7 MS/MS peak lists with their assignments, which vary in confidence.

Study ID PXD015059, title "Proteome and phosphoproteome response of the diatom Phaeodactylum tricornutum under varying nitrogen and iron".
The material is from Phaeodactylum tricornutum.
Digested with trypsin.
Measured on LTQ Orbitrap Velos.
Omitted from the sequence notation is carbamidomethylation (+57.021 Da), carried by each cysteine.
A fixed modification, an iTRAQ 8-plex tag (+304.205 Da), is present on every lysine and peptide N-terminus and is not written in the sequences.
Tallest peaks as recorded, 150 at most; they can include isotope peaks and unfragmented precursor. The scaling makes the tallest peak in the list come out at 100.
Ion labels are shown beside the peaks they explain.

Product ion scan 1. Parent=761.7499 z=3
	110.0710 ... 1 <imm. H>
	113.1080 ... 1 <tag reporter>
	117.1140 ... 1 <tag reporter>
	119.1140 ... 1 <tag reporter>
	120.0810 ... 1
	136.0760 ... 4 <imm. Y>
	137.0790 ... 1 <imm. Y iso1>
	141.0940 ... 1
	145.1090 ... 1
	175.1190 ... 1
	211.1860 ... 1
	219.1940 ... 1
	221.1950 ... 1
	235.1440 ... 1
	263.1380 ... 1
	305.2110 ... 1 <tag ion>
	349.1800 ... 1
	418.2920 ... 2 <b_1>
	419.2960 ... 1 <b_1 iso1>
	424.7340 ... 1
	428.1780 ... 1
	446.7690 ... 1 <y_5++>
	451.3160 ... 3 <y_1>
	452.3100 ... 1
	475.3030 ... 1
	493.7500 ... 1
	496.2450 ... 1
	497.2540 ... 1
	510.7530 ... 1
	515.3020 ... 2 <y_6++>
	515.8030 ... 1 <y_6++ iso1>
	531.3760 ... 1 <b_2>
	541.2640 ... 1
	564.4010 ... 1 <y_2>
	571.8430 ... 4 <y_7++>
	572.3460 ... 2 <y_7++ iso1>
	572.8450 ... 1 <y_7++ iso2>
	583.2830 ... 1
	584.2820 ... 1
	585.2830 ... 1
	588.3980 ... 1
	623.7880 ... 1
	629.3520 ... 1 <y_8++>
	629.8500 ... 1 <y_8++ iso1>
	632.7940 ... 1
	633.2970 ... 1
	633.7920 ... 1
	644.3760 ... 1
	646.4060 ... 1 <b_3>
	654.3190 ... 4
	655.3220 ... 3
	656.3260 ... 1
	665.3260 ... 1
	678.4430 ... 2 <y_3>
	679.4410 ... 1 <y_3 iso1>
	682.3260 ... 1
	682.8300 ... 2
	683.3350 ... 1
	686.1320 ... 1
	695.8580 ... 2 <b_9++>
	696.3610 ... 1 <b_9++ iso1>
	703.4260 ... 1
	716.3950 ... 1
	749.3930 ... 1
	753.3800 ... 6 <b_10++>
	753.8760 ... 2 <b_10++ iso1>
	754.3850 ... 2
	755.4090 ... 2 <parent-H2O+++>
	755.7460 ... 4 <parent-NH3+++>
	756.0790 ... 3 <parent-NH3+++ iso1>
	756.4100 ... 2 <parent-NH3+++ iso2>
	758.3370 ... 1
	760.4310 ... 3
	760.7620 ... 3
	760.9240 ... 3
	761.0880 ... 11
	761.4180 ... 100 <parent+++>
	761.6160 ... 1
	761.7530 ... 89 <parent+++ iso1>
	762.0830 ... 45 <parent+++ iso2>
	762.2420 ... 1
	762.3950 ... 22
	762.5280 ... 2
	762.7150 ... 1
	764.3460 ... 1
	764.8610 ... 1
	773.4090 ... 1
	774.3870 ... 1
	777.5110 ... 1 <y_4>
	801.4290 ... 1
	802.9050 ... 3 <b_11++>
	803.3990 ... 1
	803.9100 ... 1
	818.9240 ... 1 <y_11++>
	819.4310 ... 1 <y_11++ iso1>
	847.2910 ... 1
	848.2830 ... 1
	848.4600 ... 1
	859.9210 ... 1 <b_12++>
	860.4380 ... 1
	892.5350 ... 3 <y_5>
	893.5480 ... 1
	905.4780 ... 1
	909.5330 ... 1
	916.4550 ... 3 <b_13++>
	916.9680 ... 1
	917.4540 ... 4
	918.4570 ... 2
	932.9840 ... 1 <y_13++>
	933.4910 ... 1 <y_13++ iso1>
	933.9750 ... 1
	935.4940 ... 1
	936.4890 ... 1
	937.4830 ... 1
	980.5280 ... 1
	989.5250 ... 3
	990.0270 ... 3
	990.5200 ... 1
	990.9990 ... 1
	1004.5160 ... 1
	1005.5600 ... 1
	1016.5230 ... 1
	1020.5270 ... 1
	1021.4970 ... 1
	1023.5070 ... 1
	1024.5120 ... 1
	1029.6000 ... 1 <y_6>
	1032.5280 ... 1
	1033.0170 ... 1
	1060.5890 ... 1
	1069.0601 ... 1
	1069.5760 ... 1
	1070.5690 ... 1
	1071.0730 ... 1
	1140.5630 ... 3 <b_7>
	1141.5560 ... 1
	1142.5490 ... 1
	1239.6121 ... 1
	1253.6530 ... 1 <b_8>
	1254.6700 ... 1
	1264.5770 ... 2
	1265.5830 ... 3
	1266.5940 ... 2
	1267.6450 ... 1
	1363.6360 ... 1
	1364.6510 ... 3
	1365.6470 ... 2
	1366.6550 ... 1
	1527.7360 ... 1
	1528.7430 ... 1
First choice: LIDTYDDIHDVNIK isolated at M+1
Conf.: 99%
Protein: Beta-adaptin appendage C-terminal subdomain domain-containing protein (AP4beta, B7G374) | Protein's organism: Phaeodactylum tricornutum | Order not shown by the fragments: T4-D6

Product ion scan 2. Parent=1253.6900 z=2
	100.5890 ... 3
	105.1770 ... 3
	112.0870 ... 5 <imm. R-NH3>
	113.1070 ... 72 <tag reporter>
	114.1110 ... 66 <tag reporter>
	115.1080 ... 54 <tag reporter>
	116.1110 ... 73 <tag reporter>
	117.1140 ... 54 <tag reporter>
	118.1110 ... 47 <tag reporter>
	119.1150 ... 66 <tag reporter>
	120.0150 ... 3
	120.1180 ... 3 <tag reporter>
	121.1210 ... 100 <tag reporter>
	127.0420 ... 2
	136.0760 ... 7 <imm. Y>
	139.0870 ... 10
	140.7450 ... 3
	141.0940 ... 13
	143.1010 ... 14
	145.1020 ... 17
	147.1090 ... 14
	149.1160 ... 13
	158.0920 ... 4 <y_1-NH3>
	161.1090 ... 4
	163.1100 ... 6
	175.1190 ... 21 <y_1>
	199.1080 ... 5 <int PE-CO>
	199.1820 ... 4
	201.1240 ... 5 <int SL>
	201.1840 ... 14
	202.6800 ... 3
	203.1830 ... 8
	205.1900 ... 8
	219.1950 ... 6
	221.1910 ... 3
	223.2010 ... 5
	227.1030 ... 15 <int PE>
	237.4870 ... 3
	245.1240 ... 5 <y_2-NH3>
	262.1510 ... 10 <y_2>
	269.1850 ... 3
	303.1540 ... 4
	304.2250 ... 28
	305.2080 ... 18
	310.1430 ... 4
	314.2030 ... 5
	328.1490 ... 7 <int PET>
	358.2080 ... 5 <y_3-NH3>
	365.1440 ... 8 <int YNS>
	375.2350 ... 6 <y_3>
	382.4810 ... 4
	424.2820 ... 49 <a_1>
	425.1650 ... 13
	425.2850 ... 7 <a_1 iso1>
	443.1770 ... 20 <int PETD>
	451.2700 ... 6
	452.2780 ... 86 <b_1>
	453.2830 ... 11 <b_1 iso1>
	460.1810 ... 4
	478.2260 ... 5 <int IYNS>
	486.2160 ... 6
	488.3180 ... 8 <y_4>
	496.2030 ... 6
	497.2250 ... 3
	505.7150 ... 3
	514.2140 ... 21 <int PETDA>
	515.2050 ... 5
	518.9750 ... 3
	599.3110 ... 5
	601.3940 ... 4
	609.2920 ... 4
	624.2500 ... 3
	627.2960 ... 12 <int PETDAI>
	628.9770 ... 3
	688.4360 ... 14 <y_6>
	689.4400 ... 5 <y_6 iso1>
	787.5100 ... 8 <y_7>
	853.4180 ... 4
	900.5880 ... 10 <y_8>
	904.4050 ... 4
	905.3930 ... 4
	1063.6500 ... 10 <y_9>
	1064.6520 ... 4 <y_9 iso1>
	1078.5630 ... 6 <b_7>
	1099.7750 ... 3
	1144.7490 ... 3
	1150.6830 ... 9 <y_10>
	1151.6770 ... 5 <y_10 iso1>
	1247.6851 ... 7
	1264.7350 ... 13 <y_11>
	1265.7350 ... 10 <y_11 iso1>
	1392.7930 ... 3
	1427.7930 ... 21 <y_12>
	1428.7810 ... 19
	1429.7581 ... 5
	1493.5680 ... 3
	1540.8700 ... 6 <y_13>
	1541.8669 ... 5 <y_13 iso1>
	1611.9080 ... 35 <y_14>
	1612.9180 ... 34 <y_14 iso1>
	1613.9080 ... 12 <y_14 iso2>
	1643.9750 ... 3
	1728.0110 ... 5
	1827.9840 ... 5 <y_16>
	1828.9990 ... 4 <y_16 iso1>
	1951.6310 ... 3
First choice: FPETDAIYNSYLVSLLISR isolated at M+1
Conf.: 99%
Protein: Small ribosomal subunit protein uS7c (rps7, A0T0K5) | Protein's organism: Phaeodactylum tricornutum | Order not shown by the fragments: P2-E3, T4-D5, S14-L15

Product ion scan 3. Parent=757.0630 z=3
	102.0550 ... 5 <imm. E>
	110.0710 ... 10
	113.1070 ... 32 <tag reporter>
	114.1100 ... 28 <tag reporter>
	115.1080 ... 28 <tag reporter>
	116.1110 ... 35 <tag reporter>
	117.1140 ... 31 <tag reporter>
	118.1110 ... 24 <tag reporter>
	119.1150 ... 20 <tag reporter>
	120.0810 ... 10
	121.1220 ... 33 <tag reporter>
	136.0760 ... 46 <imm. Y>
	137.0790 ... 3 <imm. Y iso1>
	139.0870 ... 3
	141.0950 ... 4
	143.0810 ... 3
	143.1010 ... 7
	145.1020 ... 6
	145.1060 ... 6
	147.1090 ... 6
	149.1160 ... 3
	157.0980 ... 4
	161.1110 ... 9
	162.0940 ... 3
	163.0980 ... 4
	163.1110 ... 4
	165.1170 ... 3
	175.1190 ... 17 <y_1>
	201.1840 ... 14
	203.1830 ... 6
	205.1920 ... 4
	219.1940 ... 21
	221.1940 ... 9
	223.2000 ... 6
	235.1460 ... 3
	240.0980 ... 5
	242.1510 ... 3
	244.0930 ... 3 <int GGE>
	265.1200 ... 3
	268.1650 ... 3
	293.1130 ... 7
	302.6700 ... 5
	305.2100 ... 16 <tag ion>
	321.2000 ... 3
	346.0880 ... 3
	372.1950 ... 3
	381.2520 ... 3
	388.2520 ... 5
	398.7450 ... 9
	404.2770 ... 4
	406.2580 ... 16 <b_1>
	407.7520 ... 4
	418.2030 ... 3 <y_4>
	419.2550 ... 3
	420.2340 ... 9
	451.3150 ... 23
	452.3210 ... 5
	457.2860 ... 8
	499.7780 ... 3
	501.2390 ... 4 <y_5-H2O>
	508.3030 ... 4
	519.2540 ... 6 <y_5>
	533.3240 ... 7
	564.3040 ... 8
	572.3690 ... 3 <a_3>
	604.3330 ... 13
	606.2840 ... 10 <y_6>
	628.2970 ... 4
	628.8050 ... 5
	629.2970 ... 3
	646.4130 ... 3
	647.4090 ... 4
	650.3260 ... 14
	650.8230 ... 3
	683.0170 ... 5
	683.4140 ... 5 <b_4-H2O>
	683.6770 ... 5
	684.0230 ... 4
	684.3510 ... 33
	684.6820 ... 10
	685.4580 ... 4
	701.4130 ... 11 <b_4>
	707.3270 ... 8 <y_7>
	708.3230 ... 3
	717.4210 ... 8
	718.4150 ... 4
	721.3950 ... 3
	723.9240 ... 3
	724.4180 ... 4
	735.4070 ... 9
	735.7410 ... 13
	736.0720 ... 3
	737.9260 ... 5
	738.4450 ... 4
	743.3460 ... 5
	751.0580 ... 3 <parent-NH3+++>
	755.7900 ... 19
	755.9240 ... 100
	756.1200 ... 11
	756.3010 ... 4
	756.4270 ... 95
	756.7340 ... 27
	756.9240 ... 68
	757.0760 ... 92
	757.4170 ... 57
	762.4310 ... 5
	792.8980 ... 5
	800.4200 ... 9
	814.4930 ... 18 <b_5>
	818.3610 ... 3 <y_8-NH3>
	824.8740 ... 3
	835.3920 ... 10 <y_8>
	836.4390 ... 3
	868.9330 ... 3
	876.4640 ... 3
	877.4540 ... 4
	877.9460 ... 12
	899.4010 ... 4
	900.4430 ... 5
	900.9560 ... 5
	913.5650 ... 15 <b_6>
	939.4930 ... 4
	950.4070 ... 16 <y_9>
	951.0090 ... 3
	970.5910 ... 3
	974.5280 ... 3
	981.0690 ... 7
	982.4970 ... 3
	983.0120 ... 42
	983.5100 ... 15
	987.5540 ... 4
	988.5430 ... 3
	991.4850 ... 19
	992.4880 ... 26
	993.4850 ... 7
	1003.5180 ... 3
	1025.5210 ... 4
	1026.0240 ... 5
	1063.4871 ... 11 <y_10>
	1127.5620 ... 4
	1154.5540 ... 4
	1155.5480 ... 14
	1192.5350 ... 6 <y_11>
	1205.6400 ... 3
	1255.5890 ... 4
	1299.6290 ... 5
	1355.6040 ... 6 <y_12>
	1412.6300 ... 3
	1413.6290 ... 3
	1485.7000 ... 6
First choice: TPPTIVYELDQTSTGGER isolated at M+1
Conf.: 99%
Protein: Uncharacterized protein (PHATRDRAFT_48750, B7G889) | Protein's organism: Phaeodactylum tricornutum | Order not shown by the fragments: P2-T4, G15-E17

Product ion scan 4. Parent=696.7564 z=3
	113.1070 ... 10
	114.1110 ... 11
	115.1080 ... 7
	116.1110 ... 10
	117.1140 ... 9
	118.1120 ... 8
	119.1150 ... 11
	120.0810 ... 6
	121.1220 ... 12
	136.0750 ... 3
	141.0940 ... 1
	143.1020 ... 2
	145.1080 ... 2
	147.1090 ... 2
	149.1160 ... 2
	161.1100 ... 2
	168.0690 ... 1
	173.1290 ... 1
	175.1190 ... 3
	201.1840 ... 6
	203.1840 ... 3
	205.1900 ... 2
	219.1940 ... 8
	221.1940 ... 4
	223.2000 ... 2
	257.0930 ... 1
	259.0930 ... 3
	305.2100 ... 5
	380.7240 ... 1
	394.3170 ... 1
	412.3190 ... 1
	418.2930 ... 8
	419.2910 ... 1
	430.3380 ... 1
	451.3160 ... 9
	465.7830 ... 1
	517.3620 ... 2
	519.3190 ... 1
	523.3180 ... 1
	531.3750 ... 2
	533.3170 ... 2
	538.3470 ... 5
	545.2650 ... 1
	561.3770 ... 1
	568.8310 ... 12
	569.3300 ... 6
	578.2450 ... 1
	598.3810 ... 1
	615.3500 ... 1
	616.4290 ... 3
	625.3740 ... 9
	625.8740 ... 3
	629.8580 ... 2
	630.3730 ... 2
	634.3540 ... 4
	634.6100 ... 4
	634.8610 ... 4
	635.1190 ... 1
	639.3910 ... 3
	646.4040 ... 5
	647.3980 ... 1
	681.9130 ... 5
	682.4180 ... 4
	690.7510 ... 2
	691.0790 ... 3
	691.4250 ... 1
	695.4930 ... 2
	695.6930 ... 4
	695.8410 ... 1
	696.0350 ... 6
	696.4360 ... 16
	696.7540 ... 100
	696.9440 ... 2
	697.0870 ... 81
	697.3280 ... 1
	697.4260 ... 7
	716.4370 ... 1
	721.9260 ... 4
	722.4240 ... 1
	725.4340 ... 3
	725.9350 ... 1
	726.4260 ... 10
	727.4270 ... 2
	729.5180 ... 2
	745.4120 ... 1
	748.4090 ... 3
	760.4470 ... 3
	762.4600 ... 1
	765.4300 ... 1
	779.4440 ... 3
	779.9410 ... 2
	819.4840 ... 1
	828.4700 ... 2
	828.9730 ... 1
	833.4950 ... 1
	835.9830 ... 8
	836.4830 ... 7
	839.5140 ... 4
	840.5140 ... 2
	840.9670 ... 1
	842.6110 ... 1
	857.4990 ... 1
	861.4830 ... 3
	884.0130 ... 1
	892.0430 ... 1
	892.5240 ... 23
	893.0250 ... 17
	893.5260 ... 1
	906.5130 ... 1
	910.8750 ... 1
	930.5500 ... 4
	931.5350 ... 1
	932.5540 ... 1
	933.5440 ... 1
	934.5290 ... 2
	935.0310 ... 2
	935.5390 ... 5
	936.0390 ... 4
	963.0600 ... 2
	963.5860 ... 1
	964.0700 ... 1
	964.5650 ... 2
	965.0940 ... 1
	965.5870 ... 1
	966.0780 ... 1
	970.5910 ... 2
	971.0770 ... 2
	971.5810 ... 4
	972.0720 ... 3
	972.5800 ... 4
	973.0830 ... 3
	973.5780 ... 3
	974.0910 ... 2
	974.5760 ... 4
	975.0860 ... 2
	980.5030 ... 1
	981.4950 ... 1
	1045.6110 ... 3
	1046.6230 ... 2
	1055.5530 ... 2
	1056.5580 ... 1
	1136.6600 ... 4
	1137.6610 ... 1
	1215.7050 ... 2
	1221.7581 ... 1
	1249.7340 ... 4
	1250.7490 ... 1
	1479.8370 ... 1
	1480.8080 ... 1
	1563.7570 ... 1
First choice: not identified

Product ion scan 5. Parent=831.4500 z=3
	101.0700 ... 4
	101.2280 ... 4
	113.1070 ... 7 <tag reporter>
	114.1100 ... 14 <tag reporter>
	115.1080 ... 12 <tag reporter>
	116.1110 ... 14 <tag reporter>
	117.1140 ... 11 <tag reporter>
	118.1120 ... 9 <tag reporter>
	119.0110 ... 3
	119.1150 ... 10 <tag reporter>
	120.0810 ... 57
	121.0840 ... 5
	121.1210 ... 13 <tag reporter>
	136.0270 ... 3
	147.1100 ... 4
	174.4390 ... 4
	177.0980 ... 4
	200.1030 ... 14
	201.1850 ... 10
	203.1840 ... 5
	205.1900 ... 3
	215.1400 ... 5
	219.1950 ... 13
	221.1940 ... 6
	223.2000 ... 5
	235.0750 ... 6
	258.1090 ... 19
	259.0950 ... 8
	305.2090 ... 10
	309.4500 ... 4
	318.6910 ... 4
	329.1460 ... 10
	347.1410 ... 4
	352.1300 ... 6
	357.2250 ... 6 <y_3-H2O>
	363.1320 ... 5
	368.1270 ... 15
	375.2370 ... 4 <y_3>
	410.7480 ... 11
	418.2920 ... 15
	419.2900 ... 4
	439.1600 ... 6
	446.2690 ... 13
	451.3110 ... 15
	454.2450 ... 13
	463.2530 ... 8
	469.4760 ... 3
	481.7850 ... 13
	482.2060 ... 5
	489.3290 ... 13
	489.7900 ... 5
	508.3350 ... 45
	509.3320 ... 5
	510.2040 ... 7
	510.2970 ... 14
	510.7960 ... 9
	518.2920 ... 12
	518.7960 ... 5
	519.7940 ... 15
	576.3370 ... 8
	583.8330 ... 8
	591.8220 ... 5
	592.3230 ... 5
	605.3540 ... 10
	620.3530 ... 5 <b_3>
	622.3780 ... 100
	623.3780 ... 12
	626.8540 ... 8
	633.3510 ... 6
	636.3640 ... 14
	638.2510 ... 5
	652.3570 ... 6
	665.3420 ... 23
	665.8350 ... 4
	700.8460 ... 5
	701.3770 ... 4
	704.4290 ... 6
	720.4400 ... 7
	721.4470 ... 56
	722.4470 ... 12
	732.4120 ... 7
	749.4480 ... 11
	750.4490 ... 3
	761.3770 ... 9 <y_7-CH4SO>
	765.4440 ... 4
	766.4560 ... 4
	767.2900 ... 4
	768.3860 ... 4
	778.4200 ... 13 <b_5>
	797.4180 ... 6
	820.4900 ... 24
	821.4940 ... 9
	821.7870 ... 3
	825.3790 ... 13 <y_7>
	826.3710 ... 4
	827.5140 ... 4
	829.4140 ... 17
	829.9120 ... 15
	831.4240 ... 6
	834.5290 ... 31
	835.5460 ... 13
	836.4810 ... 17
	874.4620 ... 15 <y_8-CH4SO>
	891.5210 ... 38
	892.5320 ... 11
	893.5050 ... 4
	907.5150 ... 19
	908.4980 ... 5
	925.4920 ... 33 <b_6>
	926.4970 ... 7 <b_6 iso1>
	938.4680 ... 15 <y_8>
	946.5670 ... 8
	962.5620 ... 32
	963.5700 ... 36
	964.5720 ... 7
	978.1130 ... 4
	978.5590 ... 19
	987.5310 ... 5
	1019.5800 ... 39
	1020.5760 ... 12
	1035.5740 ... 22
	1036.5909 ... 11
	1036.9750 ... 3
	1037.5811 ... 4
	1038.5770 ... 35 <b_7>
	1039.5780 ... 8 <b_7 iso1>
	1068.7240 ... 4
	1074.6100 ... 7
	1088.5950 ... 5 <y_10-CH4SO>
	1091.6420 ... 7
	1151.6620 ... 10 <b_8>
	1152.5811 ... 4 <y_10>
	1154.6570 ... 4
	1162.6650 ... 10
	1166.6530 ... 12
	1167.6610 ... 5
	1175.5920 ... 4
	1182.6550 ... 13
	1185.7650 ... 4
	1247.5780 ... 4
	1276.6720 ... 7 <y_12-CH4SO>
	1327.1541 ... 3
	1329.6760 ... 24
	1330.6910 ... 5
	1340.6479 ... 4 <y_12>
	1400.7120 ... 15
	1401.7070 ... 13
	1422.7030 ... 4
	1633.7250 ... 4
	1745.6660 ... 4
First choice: TDVGTFLLTSTILTM[Oxidation]SDTVR isolated at M+1
Conf.: 90%
Protein: Cation efflux protein cytoplasmic domain-containing protein (PTTT1_LOCUS55249, A0A8J9U0V6) | Protein's organism: Phaeodactylum tricornutum | Order not shown by the fragments: T1-V3, G4-T5, T9-S10, T11-I12, T14-D17, T18-R20

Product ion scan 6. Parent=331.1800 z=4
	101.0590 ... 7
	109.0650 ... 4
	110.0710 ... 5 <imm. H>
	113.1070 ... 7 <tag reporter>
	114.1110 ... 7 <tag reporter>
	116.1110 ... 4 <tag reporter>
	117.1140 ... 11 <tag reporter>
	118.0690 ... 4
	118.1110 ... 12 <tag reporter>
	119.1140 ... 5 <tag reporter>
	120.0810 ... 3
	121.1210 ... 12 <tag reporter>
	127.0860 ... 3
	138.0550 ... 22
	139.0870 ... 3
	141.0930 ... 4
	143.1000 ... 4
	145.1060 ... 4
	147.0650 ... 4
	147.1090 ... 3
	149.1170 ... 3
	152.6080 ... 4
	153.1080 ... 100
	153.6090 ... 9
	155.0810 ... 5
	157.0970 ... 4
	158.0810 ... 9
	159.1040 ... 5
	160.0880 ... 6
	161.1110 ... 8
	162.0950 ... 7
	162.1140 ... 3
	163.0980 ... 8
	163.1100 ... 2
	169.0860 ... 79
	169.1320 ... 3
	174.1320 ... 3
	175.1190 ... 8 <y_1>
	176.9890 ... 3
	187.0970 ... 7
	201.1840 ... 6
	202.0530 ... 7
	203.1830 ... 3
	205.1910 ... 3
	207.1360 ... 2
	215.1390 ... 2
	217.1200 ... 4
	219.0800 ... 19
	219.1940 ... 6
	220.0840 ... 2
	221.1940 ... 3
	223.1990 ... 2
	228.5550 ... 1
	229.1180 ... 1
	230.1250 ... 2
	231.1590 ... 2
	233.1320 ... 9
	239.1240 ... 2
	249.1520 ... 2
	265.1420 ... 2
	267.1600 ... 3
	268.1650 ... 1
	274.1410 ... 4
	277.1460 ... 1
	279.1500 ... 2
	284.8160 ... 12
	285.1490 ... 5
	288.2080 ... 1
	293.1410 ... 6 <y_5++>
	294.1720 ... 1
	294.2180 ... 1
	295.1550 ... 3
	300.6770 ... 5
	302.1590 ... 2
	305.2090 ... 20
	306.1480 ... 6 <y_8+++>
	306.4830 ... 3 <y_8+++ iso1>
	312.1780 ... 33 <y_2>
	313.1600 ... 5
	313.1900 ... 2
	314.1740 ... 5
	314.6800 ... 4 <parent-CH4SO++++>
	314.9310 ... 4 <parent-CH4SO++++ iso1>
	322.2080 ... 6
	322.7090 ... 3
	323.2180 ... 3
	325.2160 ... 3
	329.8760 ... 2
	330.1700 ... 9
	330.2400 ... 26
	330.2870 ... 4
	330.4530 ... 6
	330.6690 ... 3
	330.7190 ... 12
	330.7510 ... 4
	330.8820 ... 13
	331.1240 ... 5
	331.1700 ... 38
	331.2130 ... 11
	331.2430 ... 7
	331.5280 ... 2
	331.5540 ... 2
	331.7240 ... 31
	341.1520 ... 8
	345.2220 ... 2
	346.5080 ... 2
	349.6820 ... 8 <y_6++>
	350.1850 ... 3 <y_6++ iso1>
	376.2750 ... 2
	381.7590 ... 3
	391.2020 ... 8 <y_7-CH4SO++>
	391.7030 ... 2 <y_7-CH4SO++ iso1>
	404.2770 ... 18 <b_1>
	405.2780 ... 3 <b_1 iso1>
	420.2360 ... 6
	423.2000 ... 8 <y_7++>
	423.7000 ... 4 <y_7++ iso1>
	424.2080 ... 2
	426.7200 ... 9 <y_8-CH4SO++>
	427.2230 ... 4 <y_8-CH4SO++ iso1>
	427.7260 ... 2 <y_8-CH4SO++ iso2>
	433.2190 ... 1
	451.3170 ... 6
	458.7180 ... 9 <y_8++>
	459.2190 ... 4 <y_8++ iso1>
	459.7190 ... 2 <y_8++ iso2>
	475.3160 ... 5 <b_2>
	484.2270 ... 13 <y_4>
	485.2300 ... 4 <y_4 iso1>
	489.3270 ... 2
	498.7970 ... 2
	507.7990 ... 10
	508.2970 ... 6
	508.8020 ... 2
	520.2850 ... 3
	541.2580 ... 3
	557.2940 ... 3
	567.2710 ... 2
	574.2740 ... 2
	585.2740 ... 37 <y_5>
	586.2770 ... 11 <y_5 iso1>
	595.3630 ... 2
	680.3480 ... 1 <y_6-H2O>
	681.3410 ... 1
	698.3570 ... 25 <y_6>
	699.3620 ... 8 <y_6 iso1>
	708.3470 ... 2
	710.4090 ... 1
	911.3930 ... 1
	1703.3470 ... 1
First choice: VAM[Oxidation]ITGDHR isolated at M+2
Conf.: 99%
Protein: Cation-transporting P-type ATPase N-terminal domain-containing protein (PHATRDRAFT_23629, B7GCD8) | Protein's organism: Phaeodactylum tricornutum | Order not shown by the fragments: G6-D7

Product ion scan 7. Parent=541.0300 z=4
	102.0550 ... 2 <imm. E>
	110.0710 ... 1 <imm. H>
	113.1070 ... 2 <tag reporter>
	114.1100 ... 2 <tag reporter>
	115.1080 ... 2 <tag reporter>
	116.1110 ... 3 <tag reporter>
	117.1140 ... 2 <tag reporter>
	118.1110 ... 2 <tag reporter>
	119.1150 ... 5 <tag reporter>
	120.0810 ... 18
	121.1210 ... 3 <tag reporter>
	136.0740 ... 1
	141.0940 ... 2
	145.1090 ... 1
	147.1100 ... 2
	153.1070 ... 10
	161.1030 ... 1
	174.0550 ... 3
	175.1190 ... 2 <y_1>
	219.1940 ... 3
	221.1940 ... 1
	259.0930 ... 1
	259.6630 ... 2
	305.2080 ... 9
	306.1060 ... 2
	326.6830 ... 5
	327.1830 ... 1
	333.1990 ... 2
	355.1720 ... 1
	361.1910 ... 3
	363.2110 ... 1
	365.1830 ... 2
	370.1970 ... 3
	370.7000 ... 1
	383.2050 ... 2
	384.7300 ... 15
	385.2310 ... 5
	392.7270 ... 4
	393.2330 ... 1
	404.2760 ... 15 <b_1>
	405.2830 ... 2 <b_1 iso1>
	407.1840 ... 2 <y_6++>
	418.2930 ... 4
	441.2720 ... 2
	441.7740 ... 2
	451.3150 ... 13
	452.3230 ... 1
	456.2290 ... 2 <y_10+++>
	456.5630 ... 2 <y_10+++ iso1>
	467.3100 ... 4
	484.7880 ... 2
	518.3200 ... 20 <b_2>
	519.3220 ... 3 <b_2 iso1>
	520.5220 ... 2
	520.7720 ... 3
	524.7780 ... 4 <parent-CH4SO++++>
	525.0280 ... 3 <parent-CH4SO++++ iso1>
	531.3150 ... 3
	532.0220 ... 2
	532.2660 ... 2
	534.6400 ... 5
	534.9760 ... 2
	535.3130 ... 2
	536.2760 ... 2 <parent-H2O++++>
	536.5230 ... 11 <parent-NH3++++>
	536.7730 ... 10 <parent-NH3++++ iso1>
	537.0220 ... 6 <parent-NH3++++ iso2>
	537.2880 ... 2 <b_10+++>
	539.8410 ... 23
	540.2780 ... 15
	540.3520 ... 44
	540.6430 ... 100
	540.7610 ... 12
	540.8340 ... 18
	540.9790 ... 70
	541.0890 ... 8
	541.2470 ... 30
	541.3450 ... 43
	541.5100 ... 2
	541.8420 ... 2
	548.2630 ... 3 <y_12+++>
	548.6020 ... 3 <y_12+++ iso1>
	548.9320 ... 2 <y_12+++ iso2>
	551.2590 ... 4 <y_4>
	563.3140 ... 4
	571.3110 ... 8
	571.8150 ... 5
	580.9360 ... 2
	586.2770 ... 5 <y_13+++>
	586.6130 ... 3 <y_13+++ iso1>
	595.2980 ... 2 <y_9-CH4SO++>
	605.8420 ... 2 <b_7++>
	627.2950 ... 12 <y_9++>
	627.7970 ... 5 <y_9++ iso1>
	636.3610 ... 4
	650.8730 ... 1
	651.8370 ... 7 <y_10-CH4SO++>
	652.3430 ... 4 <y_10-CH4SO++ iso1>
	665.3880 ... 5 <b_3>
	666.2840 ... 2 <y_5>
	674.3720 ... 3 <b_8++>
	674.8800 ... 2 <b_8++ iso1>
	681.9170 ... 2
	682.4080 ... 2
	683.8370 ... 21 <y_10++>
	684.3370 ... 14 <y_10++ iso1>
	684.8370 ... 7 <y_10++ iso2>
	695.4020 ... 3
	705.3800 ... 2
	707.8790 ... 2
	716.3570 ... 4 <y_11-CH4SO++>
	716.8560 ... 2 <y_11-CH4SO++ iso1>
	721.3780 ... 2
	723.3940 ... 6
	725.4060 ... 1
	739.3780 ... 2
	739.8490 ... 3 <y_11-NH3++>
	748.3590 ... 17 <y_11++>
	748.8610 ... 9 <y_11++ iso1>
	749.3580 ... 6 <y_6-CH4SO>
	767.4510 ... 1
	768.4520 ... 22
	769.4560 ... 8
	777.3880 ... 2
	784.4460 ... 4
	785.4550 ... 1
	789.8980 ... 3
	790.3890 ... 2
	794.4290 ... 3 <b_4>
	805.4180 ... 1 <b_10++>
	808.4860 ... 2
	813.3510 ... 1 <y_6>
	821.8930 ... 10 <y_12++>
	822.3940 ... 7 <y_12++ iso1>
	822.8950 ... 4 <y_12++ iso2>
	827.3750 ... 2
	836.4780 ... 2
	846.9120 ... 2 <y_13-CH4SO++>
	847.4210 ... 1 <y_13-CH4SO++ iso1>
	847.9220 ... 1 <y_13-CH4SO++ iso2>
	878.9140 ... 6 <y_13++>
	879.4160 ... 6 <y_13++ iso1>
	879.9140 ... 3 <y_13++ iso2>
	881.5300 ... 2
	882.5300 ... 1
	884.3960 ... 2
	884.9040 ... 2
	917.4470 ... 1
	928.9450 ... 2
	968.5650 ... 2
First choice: VNFEIFRHFDTM[Oxidation]QR isolated at M+1
Conf.: 99%
Protein: Iron starvation induced protein (ISIP2A, B7FYL2) | Protein's organism: Phaeodactylum tricornutum | Order not shown by the fragments: F6-R7, T11-Q13